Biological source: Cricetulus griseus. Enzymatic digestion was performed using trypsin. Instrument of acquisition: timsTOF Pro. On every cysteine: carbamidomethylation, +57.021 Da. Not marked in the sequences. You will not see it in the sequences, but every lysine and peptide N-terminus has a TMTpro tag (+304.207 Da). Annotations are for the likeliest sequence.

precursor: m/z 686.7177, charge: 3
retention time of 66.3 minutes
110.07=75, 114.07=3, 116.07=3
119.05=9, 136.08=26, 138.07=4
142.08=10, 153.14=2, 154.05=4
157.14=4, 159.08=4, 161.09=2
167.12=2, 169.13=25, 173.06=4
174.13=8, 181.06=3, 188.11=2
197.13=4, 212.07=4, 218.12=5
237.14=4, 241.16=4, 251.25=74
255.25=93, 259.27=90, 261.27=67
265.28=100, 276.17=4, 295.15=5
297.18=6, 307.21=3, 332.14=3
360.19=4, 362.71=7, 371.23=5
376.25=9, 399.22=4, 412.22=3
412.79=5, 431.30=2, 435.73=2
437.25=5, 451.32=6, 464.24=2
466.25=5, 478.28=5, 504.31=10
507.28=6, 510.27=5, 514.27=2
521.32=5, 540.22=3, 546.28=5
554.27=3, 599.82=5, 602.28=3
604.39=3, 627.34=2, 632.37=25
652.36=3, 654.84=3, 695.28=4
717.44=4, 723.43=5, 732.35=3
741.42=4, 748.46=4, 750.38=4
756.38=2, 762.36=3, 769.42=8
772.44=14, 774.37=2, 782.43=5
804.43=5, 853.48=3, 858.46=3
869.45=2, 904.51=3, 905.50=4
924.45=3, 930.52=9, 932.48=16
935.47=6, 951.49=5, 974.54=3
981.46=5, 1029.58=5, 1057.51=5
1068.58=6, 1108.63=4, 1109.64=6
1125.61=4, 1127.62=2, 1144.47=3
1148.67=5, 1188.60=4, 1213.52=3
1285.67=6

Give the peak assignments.
451.32 (y1 +K), 772.44 (y4 +GYT), 930.52 (y6 +SA), 1029.58 (y7 +V), 376.25 (b1 +A), 504.31 (b2 +Q), 632.37 (b3 +Q), 769.42 (b4 +H), 932.48 (b5 +Y), 1108.63 (y8-18), 741.42 (a4), 360.19 (int. YPV), 412.22 (int. PVSAG), 110.07 (H immonium), 136.08 (Y immonium)

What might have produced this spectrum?
AQQHYPVSAGYTK
Reliability: confident, 99%

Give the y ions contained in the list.
y1, y4, y6 and y7.

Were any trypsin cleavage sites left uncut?
None.